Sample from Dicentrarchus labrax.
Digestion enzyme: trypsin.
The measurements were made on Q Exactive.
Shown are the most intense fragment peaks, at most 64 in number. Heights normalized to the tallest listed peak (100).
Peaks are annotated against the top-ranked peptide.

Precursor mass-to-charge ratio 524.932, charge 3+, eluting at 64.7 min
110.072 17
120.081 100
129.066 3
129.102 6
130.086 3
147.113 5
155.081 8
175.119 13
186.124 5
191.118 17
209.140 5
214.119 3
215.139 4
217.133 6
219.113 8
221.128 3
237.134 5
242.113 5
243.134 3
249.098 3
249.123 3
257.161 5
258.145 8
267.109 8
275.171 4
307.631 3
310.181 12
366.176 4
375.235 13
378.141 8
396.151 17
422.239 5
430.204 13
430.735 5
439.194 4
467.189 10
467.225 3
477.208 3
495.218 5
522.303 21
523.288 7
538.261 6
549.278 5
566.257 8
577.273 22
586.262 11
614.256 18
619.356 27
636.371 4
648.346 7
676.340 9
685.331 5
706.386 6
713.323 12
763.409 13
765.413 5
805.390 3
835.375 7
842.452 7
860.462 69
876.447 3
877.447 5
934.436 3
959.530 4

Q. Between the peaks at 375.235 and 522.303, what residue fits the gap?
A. Between the peaks lies a gap of 147.068, matching phenylalanine (F), for which the residue mass is 147.068.

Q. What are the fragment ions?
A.
y1 175.12
y3 375.24
y4 522.30
y5 619.36
y5 2+ 310.18
y6 706.39
y7 763.41
y8 860.46
y8 2+ 430.74
y9 959.53
b2 219.11
b5 614.26
b5 2+ 307.63
b6 713.32
y2-NH3 257.16
y8-H2O 842.45
a2 191.12
a5 586.26
a6 685.33
int. PG 155.08
int. HV-CO 209.14
int. FT-CO 221.13
int. HV 237.13
int. PGS 242.11
int. EH-H2O 249.10
int. FT 249.12
int. EH 267.11
int. EHV 366.18
int. EEH-H2O 378.14
int. EEH 396.15
int. AEEH 467.19
int. EEHV 495.22
imm. H 110.07
imm. F 120.08

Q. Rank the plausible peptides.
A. FAEEHVPGSPFTVR
P(correct): 99%
Close rivals: none found